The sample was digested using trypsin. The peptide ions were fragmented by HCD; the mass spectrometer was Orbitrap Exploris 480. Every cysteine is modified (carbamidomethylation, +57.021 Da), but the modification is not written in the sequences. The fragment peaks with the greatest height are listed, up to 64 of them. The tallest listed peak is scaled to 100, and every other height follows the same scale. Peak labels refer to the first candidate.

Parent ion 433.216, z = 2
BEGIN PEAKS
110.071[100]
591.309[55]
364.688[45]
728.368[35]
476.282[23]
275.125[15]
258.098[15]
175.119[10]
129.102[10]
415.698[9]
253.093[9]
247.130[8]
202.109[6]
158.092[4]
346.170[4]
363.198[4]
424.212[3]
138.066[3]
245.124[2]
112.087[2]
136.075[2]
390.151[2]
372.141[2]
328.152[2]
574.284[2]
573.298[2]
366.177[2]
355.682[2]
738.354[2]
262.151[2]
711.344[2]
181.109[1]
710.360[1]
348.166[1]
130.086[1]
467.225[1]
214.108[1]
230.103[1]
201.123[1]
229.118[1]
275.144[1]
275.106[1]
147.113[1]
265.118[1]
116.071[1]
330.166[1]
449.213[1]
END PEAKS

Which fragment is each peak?
Imm-H 110.071 | Imm-R-NH3 112.087 | y1-NH3 158.092 | y1 175.119 | int. DI-CO 201.123 | int. DI 229.118 | y2-NH3 245.124 | a2 247.130 | int. HD 253.093 | y2 262.151 | b2 275.125 | int. DIT 330.166 | y3-NH3 346.170 | y6-H2O++ 355.682 | y3 363.198 | y6++ 364.688 | int. HDI 366.177 | b3-H2O 372.141 | b3 390.151 | precursor-H2O++ 424.212 | int. HDIT 467.225 | y4 476.282 | y5-H2O 573.298 | y5-NH3 574.284 | y5 591.309 | y6-H2O 710.360 | y6-NH3 711.344 | y6 728.368

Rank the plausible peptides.
HHDITSR
Confidence: firm

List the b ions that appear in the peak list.
b2 and b3.

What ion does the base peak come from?
mz=110.071; ion=Imm-H; description=the immonium ion of histidine

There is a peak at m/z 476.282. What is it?
It is y4 at m/z 476.282: the last 4 residues (ITSR), charge 1+.

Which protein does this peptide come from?
Oleosin Bn-III (P29110, Brassica napus), residues 8 to 14 (other genes whose proteins hold it: 5).